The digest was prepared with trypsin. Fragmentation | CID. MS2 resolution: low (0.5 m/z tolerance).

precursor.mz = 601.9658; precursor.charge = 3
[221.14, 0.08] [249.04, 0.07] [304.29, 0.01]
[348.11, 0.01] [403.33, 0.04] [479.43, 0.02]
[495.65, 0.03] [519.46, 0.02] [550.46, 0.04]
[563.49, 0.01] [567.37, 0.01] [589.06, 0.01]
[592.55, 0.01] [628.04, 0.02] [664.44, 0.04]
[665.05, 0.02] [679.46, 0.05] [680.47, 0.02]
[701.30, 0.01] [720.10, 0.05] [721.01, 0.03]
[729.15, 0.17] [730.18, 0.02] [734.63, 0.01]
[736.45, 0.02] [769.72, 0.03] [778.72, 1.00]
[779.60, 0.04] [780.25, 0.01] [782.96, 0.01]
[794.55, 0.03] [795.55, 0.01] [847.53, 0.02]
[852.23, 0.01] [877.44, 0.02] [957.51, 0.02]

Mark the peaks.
{"y3+ +VER": 403.33, "y4+ +F": 550.46, "y5+ +E": 679.46, "y6+ +D": 794.55, "y7+ +Y": 957.51, "y7++": 479.43, "y10++ +EKI": 664.44, "y11++ +E": 729.15, "y12++ +V": 778.72, "b7+": 847.53, "y11-H2O++": 720.10, "a2+": 221.14, "y5+ iso1": 680.47, "y6+ iso1": 795.55}

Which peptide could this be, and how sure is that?
* TFVEEKIYDEFVER (0.99)

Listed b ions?
b7.

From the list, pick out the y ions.
y3, y4, y5, y6, y7, y10, y11 and y12.